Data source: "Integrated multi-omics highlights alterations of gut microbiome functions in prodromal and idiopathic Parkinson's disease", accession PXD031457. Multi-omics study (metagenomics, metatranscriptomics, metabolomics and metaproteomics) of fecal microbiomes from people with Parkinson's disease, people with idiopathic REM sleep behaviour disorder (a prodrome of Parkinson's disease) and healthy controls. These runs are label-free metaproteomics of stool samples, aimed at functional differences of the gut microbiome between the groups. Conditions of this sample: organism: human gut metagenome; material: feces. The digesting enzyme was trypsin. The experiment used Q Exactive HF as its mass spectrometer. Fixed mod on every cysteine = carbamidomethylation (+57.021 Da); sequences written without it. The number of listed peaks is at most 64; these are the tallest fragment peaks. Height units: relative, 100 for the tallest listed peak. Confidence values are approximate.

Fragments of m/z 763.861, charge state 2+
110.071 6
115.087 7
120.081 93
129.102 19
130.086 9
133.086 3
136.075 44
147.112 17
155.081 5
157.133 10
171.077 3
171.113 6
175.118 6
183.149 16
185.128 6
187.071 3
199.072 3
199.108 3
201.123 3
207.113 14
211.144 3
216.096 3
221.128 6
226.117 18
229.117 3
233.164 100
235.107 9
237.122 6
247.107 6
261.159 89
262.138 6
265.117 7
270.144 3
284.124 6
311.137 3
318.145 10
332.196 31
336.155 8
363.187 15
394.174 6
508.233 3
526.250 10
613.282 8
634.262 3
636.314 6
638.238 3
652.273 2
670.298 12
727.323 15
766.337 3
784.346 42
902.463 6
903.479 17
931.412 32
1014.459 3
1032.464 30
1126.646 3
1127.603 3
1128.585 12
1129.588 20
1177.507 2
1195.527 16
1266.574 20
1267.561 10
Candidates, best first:
1. FLAYTFGGGSYTDK (prob. 99%)
Modifications: none
Chemical formula: C72H99N15O22
Bonds covered: 12 of 13
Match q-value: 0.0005
Measured neutral mass: 1525.707 Da
Order taken from the database: F1-L2
Matched peaks: 120.081 immonium F, 129.102 y1-H2O, 130.086 y1-NH3, 136.075 immonium Y, 147.112 y1, 157.133 int. LA-CO, 185.128 int. LA, 207.113 int. AY-CO, 233.164 a2, 235.107 int. AY, 237.122 int. YT-CO, 247.107 int. YT-H2O, 261.159 b2, 262.138 y2, 265.117 int. YT, 318.145 int. AYT-H2O, 332.196 b3, 336.155 int. AYT, 363.187 y3, 508.233 y4-H2O, 526.250 y4, 613.282 y5, 670.298 y6, 727.323 y7, 766.337 y8-H2O, 784.346 y8, 931.412 y9, 1014.459 y10-H2O, 1032.464 y10, 1177.507 y11-H2O, 1195.527 y11